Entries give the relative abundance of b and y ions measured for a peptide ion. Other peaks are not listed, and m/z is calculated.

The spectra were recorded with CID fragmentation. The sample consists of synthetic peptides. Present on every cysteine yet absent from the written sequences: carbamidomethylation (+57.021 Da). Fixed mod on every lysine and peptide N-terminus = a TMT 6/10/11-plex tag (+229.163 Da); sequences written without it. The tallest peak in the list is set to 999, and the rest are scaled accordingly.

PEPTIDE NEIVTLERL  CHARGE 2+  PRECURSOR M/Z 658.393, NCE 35
288.203 380 y2
316.192 70 y5++
344.213 310 b1
417.246 70 y3
473.256 979 b2
530.330 100 y4
586.340 769 b3
592.845 999 b8++
631.377 270 y5
685.408 789 b4
730.446 529 y6
786.456 609 b5
843.530 739 y7
899.540 340 b6
972.572 280 y8
1028.583 839 b7

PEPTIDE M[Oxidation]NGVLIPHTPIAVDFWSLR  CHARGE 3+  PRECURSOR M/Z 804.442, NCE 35
554.313 180 b8++
561.314 16 y4
602.330 49 y10++
604.837 475 b9++
647.338 98 b4
652.854 33 y11++
653.363 33 b10++
708.383 262 y5
709.905 131 b11++
721.383 16 y12++
745.424 49 b12++
760.422 720 b5
769.909 426 y13++
794.958 82 b13++
823.410 49 y6
852.471 131 b14++
873.507 999 b6
922.478 49 y7
926.005 16 b15++
993.515 65 y8
1106.599 49 y9
1107.618 65 b8
1203.652 672 y10
1208.666 33 b9
1304.700 115 y11
1305.719 98 b10
1441.759 16 y12
1538.811 33 y13

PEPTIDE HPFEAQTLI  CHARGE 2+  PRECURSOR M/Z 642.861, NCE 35
245.186 24 y2
346.234 24 y3
367.229 97 b1
470.248 414 b6++
520.772 999 b7++
545.329 49 y5
577.314 877 b8++
611.350 195 b3
740.393 73 b4
811.430 97 b5
918.493 97 y8
939.489 195 b6
1040.536 49 b7

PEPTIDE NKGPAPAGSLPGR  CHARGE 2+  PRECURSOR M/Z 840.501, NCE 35
329.193 375 y3
344.213 100 b1
442.277 75 y4
490.270 50 y11++
512.321 50 b6++
529.309 75 y5
547.840 75 b7++
576.351 100 b8++
586.331 200 y6
619.867 575 b9++
657.368 75 y7
668.899 500 y12++
676.409 999 b10++
701.471 575 b2
724.935 100 b11++
753.446 375 b12++
754.421 874 y8
758.492 475 b3
825.458 325 y9
855.545 50 b4
922.510 425 y10
926.582 674 b5
979.532 774 y11
1023.635 25 b6
1094.672 250 b7
1151.694 175 b8
1238.726 325 b9
1336.790 225 y12
1351.810 724 b10
1505.884 300 b12

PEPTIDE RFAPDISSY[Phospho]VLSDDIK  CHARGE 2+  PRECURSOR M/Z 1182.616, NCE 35
376.276 120 y1
386.271 50 b1
489.360 490 y2
533.340 30 b2
604.377 519 b3
701.430 30 b4
718.350 40 y10++
719.414 70 y4
774.892 10 y11++
779.897 20 b11++
806.446 110 y5
816.457 999 b5
823.413 10 b12++
832.405 10 y12++
880.931 10 y13++
919.530 80 y6
929.541 150 b6
938.440 70 b14++
989.984 20 y15++
994.982 20 b15++
1016.573 70 b7
1018.598 100 y7
1103.605 140 b8
1261.628 20 y8
1346.634 20 b9
1348.660 60 y9
1435.692 100 y10
1445.703 70 b10
1548.776 440 y11
1558.787 80 b11
1645.819 30 b12
1663.803 100 y12
1760.856 470 y13
1831.893 40 y14
1875.873 340 b14
1978.961 40 y15
1988.957 70 b15

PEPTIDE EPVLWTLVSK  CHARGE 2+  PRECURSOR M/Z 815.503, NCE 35
359.213 595 b1
376.276 262 y1
456.266 83 b2
463.308 416 y2
481.797 12 y6++
538.339 24 y7++
555.334 333 b3
562.376 345 y3
587.873 48 y8++
636.400 119 y9++
668.418 523 b4
675.460 380 y4
776.508 619 y5
854.497 285 b5
955.545 202 b6
962.587 571 y6
1068.629 155 b7
1075.671 274 y7
1167.698 226 b8
1174.740 59 y8
1254.729 166 b9
1271.792 999 y9

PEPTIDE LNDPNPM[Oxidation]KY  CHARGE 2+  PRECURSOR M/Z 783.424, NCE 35
343.254 20 b1
457.297 40 b2
539.339 20 y2
572.324 999 b3
692.887 90 b8++
994.523 609 y6
1109.550 10 y7
1223.593 20 y8

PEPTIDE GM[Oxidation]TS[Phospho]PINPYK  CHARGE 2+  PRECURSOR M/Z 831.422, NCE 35
376.276 70 y1
434.227 10 b2
535.275 10 b3
539.339 10 y2
636.392 180 y3
750.435 639 y4
799.326 999 b5
912.410 30 b6
960.572 310 y6
1026.453 80 b7
1286.569 20 b9

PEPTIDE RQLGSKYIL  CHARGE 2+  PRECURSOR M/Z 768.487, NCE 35
386.271 70 b1
511.826 10 y7++
514.330 30 b2
564.866 170 b6++
627.414 40 b3
646.398 619 b7++
684.435 30 b4
702.940 999 b8++
852.539 20 y5
909.561 70 y6
1022.645 50 y7
1150.703 130 y8

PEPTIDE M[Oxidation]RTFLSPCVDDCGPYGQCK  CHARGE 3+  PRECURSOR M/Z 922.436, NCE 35
376.276 375 y1
377.206 42 b1
447.757 42 b5++
491.273 125 b6++
519.766 83 y7++
533.307 42 b2
536.306 125 y2
599.781 42 y8++
619.815 42 b8++
634.354 42 b3
657.294 83 y9++
664.365 166 y3
714.808 83 y10++
721.386 375 y4
726.862 250 b10++
764.342 125 y11++
781.423 42 b4
784.376 749 b11++
844.357 166 y12++
864.391 333 b12++
884.450 458 y5
892.902 458 b13++
894.507 999 b5
936.400 42 y14++
941.428 83 b14++
981.539 166 b6
992.942 83 y15++
1022.960 250 b15++
1038.524 166 y7
1051.471 250 b16++
1078.592 83 b7
1115.500 83 b17++
1117.000 83 y17++
1195.050 42 y18++
1195.515 208 b18++
1198.555 500 y8
1238.622 83 b8
1313.582 291 y9
1428.609 125 y10
1687.708 208 y12
1784.797 83 b13

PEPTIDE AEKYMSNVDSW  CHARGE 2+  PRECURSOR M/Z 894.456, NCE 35
430.250 30 b2
506.225 10 y4
541.309 40 b5++
584.825 50 b6++
641.847 240 b7++
679.834 10 y9++
691.381 200 b8++
707.299 50 y6
744.356 10 y10++
748.895 999 b9++
787.508 40 b3
792.411 400 b10++
838.340 20 y7
950.571 20 b4
1081.612 50 b5
1168.644 10 b6
1282.687 10 b7
1358.661 20 y9
1487.704 10 y10
1496.782 10 b9